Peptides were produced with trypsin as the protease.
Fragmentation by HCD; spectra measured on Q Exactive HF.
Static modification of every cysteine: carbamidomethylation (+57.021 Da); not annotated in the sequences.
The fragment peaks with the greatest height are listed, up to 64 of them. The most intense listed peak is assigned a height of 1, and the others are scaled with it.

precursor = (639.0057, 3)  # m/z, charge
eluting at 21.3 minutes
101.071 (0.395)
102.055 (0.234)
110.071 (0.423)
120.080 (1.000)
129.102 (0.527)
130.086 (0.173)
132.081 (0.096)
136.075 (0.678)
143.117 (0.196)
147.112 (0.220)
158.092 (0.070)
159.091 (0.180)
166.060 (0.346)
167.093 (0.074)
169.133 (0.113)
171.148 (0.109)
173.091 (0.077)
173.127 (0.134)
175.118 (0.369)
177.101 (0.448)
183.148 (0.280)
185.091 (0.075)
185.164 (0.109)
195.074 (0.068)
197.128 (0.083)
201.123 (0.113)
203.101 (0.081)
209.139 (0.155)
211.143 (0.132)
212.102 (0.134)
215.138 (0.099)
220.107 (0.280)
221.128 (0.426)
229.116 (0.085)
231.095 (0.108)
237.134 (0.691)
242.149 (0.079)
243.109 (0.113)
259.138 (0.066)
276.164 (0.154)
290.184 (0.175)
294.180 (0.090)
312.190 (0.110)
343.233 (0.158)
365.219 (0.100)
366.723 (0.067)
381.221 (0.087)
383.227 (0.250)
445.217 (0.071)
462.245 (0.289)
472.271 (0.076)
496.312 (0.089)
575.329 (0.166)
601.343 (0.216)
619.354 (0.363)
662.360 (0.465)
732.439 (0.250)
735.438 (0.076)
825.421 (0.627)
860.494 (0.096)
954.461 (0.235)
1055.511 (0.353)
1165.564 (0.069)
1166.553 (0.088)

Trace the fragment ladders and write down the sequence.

The precursor appears at m/z 639.0057 with charge 3+; its neutral mass is 1913.995 Da.

y series, read from the C-terminus, beginning at water plus a proton (19.018):
y1 175.118: +156.100 = R
y2 276.164: +101.046 = T
y3 462.245: +186.081 = W
y4 575.329: +113.084 = L/I
y5 662.360: +87.031 = S
y6 825.421: +163.061 = Y
y7 954.461: +129.040 = E
y8 1055.511: +101.050 = T
From the last y ion up to MH+: 859.49 = an unassigned stretch

b series, N-terminal end first, starting from the mass of a proton (1.007):
b2 237.134: +236.127 = perhaps H + V (order unknown)
b ion 619.354: +382.220 = an unassigned stretch
b ion 732.439: +113.085 = L/I
b ion 860.494: +128.055 = Q

Together the steps give <236.127><382.220>LQTEYSLWTR, with each open stretch written as its mass. Read L as L or I.

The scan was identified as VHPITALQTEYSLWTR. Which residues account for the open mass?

- VH: calculated 236.127, observed 236.127
- PITA: calculated 382.222, observed 382.220
The whole peptide comes to 1914.000 Da, against 1913.995 measured.

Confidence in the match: 0.95
Assigned peaks: 101.071 = imm. Q | 102.055 = imm. E | 110.071 = imm. H | 136.075 = imm. Y | 158.092 = y1-NH3+ | 159.091 = imm. W | 173.091 = internal TA | 173.127 = internal SL-CO | 175.118 = y1+ | 183.148 = internal PI-CO | 197.128 = internal IT-H2O | 201.123 = internal SL | 203.101 = internal TE-CO | 209.139 = a2+ | 211.143 = internal PI | 215.138 = internal IT | 231.095 = internal TE | 237.134 = b2+ | 242.149 = internal LQ | 259.138 = y2-NH3+ | 276.164 = y2+ | 294.180 = internal PIT-H2O | 312.190 = internal PIT | 366.723 = b7++ | 383.227 = internal PITA | 445.217 = y3-NH3+ | 462.245 = y3+ | 472.271 = b9-H2O++ | 496.312 = internal PITAL | 575.329 = y4+ | 601.343 = b6-H2O+ | 619.354 = b6+ | 662.360 = y5+ | 732.439 = b7+ | 825.421 = y6+ | 860.494 = b8+ | 954.461 = y7+ | 1055.511 = y8+ | 1165.564 = y9-H2O+ | 1166.553 = y9-NH3+